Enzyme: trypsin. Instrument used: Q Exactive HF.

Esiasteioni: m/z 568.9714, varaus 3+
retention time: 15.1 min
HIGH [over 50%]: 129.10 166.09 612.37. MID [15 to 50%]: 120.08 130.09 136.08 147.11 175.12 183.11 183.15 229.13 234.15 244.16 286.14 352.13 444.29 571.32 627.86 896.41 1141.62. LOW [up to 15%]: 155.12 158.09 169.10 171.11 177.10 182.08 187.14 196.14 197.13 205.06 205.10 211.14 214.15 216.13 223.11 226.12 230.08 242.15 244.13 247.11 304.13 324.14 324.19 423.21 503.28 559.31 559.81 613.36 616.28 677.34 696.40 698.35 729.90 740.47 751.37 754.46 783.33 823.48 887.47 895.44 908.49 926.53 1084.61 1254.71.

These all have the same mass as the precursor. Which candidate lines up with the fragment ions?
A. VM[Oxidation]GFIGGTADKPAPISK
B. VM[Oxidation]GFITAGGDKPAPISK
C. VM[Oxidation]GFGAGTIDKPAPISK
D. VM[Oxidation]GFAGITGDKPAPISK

Option A. Tally of matched b and y ions: 13 for A, 11 for B, 9 for C and 9 for D.

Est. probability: 0.99
Annotated peaks: 147.11 = y1 +K, 234.15 = y2 +S, 612.37 = y6, 740.47 = y7 +K, 926.53 = y9 +AD, 1084.61 = y11 +GT, 1141.62 = y12 +G, 571.32 = y12(2+), 1254.71 = y13 +I, 627.86 = y13(2+), 729.90 = y15(2+) +GF, 247.11 = b2 +VM[Oxidation], 304.13 = b3 +G, 129.10 = y1-H2O, 130.09 = y1-NH3, 216.13 = y2-H2O, 183.11 = b2-CH4SO, 120.08 = Imm-F